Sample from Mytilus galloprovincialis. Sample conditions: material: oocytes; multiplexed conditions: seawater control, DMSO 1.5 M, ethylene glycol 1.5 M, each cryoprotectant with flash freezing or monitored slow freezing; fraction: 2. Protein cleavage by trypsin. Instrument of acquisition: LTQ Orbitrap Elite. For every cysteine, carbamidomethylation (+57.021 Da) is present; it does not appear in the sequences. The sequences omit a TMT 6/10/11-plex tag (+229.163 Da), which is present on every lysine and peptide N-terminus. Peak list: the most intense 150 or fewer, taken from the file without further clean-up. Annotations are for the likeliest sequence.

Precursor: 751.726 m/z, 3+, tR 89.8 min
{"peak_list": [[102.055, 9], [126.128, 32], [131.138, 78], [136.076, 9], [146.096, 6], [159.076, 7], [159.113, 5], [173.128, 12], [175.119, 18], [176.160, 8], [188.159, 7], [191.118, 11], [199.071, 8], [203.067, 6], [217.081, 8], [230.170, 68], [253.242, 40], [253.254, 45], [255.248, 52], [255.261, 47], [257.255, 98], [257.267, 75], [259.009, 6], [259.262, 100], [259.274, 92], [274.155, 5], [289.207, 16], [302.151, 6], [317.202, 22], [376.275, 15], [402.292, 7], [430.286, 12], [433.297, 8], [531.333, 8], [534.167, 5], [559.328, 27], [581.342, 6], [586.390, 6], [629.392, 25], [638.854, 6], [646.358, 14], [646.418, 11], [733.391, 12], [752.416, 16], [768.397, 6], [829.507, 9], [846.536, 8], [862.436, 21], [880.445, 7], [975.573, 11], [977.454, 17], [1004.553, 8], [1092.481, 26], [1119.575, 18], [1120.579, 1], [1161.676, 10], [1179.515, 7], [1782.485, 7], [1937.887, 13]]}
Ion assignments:
ion	m/z
immonium E	102.055
reporter	126.128
reporter	131.138
y1+	175.119
intact tag	230.170
a1+	289.207
b1+	317.202
a2+	402.292
b2+	430.286
a3+	531.333
b3+	559.328
y9++	581.342
y4-NH3+	629.392
y10++	638.854
b4+	646.358
y4+	646.418
b5+	733.391
y6-NH3+	829.507
y6+	846.536
b6+	862.436
y7+	975.573
b7+	977.454
b8+	1092.481
y9+	1161.676
b9+	1179.515
Assignment: SIESSEN[Deamidated]DSVESIGGKR (very strong, 99%)
Mods: deamidation on N7
Chemical formula: C87[13C]8H159N23[15N]2O37
Theoretical neutral mass: 2252.1538 Da
Intensity explained: 39%
Species: Mytilus galloprovincialis
Neutral mass: 2252.156 Da
Order not fixed by the main ion series: S12-I13, G14-K16